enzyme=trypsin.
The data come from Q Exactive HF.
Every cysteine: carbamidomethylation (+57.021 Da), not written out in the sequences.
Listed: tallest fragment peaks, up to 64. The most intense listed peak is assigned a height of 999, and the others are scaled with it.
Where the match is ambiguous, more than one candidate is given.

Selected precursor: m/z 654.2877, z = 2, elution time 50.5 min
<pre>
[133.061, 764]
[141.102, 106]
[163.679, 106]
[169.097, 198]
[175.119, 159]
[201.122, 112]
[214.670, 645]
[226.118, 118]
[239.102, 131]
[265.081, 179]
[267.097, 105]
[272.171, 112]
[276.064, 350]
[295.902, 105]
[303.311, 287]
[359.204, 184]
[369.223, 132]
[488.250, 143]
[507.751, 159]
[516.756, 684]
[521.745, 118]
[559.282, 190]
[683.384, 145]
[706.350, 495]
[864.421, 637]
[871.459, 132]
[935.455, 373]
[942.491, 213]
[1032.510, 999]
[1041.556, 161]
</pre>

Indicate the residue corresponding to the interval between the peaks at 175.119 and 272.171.
The gap amounts to 97.052; the matching residue is proline (P) at residue mass 97.053.

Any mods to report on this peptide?
Nope.

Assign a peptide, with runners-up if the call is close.
DCPAGTFAESPR, 99%

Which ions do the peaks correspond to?
y10 1032.510 | y10++ 516.756 | y8 864.421 | y6 706.350 | y9 935.455 | b2 276.064 | int PA 169.097 | y5 559.282 | y3 359.204 | y1 175.119 | y10-H2O++ 507.751 | y4 488.250 | int PAG 226.118 | y2 272.171 | int PA-CO 141.102

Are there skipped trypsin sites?
The peptide contains none.